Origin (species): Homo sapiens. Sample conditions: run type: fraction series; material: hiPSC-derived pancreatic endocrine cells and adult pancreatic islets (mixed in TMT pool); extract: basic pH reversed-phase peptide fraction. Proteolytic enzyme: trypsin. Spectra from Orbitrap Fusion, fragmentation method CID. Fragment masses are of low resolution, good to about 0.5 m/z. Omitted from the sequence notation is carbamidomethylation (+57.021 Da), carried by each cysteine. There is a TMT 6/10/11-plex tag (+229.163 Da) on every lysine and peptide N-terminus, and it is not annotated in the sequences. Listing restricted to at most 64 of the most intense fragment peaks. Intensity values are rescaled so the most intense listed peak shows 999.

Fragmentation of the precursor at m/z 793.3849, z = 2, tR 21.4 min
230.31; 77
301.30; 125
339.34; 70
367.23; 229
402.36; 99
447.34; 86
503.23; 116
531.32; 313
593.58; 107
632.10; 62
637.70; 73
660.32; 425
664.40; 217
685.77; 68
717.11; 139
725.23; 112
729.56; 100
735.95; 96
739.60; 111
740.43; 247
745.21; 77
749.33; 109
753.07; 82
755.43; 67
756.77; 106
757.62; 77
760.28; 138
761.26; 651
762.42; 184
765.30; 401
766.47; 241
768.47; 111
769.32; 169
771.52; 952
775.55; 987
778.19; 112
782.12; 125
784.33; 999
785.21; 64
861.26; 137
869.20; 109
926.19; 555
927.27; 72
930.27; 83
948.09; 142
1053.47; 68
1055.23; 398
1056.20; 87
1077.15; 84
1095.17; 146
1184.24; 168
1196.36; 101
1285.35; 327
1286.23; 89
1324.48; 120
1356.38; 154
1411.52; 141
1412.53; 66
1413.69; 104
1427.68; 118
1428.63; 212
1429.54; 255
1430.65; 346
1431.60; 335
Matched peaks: 784.33 -> prec-H2O++, 926.19 -> y9, 660.32 -> b4, 1055.23 -> y10, 1285.35 -> y12, 531.32 -> b3, 1184.24 -> y11, 1095.17 -> b9, 948.09 -> b8, 1411.52 -> b12, 717.11 -> b5, 861.26 -> b7, 782.12 -> y7, 1324.48 -> b11, 503.23 -> a3, 725.23 -> y6, 869.20 -> y8, 1196.36 -> b10, 1286.23 -> y12 isotope, 1056.20 -> y10 isotope, 1077.15 -> b9-H2O, 930.27 -> b8-H2O, 927.27 -> y9 isotope, 1412.53 -> b12 isotope, 632.10 -> a4
Shortlist:
* ATEEGSGSFTQSR: 99%
Calculated monoisotopic mass: 1584.7583 Da; Precursor mass error: -1.9 ppm; Bonds covered: 12 of 12; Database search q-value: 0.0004; Source protein: Semaphorin-4G (SEMA4G, Q9NTN9); Precursor neutral mass: 1584.755 Da